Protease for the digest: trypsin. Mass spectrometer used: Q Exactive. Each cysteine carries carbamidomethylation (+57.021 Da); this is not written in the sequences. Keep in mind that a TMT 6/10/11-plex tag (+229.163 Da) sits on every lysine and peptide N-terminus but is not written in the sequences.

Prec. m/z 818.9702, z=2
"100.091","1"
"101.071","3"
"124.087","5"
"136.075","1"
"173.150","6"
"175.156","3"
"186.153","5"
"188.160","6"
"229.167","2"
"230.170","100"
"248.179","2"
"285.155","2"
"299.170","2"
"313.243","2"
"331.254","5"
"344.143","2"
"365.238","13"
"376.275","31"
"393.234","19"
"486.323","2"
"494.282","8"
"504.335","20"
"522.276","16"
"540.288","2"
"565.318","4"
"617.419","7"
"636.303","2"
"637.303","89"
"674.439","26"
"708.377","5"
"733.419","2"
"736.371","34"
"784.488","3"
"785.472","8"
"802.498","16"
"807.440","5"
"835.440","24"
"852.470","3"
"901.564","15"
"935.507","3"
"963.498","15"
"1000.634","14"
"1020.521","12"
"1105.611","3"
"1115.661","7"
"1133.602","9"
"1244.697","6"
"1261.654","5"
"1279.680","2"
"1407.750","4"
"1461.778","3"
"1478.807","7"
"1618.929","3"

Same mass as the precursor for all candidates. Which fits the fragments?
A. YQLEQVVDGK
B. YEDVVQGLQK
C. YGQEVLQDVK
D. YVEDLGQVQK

Final answer: B, YEDVVQGLQK. Matched ions (b and y): 4 for A, 18 for B, 4 for C and 8 for D.

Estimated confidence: secure, 99%
Peak assignments:
- y1, 376.28
- y2, 504.34
- y3, 617.42
- y4, 674.44
- y5, 802.50
- y6, 901.56
- y7, 1000.63
- y8, 1115.66
- y9, 1244.70
- b1, 393.23
- b2, 522.28
- b3, 637.30
- b4, 736.37
- b5, 835.44
- b6, 963.50
- b7, 1020.52
- b8, 1133.60
- b9, 1261.65
- y2-H2O, 486.32
- y5-NH3, 785.47
- a1, 365.24
- a2, 494.28
- a4, 708.38
- a5, 807.44
- a6, 935.51
- a8, 1105.61
- int(VQG), 285.16
- int(QGL), 299.17
- int(EDV), 344.14
- immonium Q, 101.07
- immonium Y, 136.08
- tag ion, 230.17